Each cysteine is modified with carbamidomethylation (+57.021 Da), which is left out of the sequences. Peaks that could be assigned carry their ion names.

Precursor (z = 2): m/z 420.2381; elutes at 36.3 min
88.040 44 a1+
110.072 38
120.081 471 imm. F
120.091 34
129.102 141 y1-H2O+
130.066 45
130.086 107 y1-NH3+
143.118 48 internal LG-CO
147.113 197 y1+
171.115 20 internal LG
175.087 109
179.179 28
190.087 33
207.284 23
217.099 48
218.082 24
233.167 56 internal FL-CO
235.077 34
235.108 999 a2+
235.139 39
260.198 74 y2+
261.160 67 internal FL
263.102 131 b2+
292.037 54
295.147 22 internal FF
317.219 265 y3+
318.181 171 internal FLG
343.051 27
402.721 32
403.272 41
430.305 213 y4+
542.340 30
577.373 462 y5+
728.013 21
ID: DFFLGLK
Conf.: very strong
Modifications: none; Calculated mass: 838.4589 Da; Mass error: +3.3 ppm; Backbone bonds with an ion: 5 of 6; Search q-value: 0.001; Residues the ladder does not order: D1-F2

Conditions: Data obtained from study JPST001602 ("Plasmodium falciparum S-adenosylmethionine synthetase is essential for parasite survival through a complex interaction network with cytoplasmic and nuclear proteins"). Protease used: trypsin. Dissociation method: HCD.